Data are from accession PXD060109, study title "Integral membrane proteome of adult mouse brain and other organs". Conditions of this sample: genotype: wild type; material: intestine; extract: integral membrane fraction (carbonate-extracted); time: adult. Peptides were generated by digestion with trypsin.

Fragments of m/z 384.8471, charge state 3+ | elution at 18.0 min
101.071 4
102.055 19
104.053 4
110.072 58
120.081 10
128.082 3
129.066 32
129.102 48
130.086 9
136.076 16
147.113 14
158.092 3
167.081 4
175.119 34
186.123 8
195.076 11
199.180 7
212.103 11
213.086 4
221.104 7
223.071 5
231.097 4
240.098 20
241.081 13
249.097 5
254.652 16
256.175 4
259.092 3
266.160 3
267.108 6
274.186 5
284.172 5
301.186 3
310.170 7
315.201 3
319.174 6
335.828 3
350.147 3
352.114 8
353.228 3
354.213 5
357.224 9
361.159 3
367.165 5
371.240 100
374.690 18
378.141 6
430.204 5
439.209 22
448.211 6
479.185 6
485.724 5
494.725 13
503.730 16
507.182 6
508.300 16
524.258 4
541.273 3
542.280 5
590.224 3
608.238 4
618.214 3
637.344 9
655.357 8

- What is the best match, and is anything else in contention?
  EQEEEHPVR (confidence 99%)

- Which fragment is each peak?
  - 175.119: y1
- 274.186: y2
- 371.240: y3
- 186.123: y3^2
- 508.300: y4
- 254.652: y4^2
- 637.344: y5
- 319.174: y5^2
- 158.092: y1-NH3
- 256.175: y2-H2O
- 353.228: y3-H2O
- 354.213: y3-NH3
- 310.170: y5-H2O^2
- 374.690: y6-H2O^2
- 439.209: y7-H2O^2
- 503.730: y8-NH3^2
- 240.098: b2-H2O
- 241.081: b2-NH3
- 102.055: a1
- 231.097: int. EE-CO
- 249.097: int. EH-H2O
- 259.092: int. EE
- 267.108: int. EH
- 101.071: immonium Q
- 110.072: immonium H

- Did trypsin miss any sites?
  No, none.